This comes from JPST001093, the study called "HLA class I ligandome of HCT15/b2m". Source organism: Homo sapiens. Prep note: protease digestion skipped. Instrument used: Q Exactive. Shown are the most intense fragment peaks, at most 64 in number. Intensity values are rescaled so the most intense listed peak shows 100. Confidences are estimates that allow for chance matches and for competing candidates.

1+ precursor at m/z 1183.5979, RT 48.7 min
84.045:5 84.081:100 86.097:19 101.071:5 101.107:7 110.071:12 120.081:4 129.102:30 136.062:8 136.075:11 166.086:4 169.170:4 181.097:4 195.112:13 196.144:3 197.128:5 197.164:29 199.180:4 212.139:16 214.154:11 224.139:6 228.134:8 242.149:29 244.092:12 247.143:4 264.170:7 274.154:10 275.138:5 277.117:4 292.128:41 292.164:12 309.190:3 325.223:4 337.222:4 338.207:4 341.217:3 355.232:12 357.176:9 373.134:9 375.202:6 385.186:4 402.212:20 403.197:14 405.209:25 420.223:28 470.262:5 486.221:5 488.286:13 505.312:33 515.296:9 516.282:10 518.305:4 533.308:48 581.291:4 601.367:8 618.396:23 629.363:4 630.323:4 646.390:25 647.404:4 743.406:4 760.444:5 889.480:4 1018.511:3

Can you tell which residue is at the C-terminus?
It is phenylalanine (F).

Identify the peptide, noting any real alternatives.
KYQIINEEF
Match confidence: near certain

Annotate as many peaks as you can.
84.045 -> E-18 immonium | 84.081 -> K-17 immonium | 86.097 -> L/I immonium | 101.071 -> Q immonium | 101.107 -> a1 | 120.081 -> F immonium | 136.075 -> Y immonium | 166.086 -> y1 | 264.170 -> a2 | 277.117 -> y2-18 | 292.164 -> b2 | 341.217 -> internal IIN | 355.232 -> internal QII | 357.176 -> internal INE | 373.134 -> internal NEE | 405.209 -> internal YQI | 420.223 -> b3 | 470.262 -> internal IINE | 486.221 -> internal INEE | 505.312 -> a4 | 515.296 -> b4-18 | 516.282 -> b4-17 | 533.308 -> b4 | 618.396 -> a5 | 629.363 -> b5-17 | 646.390 -> b5 | 743.406 -> b6-17 | 760.444 -> b6 | 889.480 -> b7 | 1018.511 -> b8

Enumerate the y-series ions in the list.
y1.

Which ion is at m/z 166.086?
For m/z 166.086, the assignment is y1: the last residue (F), charge 1+.

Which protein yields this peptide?
BLOC-2 complex member HPS3 (HPS3, Q969F9), residues 162 to 170.

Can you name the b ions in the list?
b2, b3, b4, b5, b6, b7 and b8.